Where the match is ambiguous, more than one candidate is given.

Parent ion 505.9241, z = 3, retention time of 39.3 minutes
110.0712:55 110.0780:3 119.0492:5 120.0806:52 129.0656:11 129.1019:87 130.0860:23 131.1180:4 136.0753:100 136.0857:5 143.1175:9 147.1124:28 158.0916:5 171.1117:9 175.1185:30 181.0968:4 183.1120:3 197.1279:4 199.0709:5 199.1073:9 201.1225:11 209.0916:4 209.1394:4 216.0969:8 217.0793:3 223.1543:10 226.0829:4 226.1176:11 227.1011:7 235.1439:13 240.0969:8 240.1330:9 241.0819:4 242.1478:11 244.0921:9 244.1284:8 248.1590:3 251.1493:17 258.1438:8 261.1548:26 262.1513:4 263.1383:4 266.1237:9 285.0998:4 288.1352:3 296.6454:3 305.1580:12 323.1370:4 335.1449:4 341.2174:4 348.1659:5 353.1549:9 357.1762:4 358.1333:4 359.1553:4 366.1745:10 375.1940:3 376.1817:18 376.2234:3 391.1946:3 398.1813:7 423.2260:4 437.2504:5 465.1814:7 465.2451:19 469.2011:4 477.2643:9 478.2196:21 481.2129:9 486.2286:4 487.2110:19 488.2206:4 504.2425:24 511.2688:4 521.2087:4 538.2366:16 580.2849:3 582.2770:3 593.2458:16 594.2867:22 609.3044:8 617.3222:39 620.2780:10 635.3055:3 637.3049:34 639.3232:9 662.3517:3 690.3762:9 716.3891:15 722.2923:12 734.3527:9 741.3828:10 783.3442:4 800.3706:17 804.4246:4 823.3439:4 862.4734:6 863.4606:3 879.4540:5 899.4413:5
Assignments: y1 (147.1124), y2 (261.1548), y3 (376.1817), y4 (504.2425), y5 (617.3222), y6 (716.3891), y7 (879.4540), b2 (216.0969), b3 (353.1549), b4 (481.2129), b5 (538.2366), b6 (637.3049), b7 (800.3706), b8 (899.4413), y1-H2O (129.1019), y1-NH3 (130.0860), y2-NH3 (244.1284), y3-NH3 (359.1553), y4-H2O (486.2286), y4-NH3 (487.2110), b2-NH3 (199.0709), b3-H2O (335.1449), b5-NH3 (521.2087), b6-NH3 (620.2780), b7-NH3 (783.3442), a6 (609.3044), VY-CO internal (235.1439), LQ internal (242.1478), QD internal (244.0921), VY internal (263.1383), HQ internal (266.1237), VLQ internal (341.2174), LQD internal (357.1762), QDN internal (358.1333), YVL internal (376.2234), immonium H (110.0712), immonium Y (136.0753)
Call: TNHQGVYVLQDNK
Chance of being right: 99%
Molecular formula: C65H102N20O22; Theoretical neutral mass: 1514.7478 Da; Explained intensity: 56%; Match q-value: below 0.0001; Protein's organism: Mytilus edulis; Neutral mass: 1514.750 Da; Stretches of unproven order: T1-N2

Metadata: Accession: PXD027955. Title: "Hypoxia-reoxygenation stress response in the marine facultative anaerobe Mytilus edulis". Material from Mytilus edulis was analysed. The sample: material: digestive gland mitochondria; extract: phosphoprotein enrichment; treatment: hypoxia-reoxygenation (10 min anoxia, 15 min reoxygenation). Proteolysis: trypsin. The experiment used Q Exactive as its mass spectrometer.